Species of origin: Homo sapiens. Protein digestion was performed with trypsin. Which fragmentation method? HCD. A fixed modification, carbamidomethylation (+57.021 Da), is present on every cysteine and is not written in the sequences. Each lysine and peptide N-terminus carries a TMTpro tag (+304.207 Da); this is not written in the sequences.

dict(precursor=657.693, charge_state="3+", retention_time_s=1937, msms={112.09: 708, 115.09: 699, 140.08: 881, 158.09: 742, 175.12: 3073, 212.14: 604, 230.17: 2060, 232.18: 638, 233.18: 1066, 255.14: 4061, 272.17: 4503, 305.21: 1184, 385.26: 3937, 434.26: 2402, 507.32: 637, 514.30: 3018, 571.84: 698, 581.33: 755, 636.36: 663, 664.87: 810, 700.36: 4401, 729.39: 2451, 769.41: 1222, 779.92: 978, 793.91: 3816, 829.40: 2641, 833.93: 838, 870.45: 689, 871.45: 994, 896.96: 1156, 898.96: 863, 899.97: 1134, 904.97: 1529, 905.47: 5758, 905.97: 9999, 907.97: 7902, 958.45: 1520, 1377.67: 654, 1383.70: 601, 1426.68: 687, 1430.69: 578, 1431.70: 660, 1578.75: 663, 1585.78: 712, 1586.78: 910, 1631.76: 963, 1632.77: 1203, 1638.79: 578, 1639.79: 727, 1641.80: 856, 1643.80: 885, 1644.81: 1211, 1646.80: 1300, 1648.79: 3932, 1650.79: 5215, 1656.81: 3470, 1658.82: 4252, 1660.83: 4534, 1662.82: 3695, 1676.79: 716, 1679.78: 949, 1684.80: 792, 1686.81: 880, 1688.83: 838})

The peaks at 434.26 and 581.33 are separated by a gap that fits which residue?
Measured gap 147.07 versus residue mass 147.07: a match to phenylalanine (F).

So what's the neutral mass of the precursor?
That works out to 1970.057 Da: (m/z − 1.00728) × 3.

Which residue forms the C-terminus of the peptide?
Residue: arginine (R).

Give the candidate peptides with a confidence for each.
* EFKEEGEEIPR, very strong

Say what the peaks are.
175.12 y1; 272.17 y2; 385.26 y3; 514.30 y4; 700.36 y6; 829.40 y7; 958.45 y8; 769.41 y10(2+); 434.26 b1; 581.33 b2; 507.32 b3(2+); 571.84 b4(2+); 636.36 b5(2+); 664.87 b6(2+); 729.39 b7(2+); 793.91 b8(2+); 158.09 y1-NH3; 255.14 y2-NH3; 112.09 Imm-R-NH3; 305.21 whole tag

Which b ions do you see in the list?
b1, b2, b3, b4, b5, b6, b7 and b8.

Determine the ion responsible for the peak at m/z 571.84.
The annotation at m/z 571.84 is b4(2+), which stands for the first 4 residues (EFKE), charge 2+.

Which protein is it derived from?
Apoptotic chromatin condensation inducer in the nucleus (ACIN1, Q9UKV3), residues 303 to 313.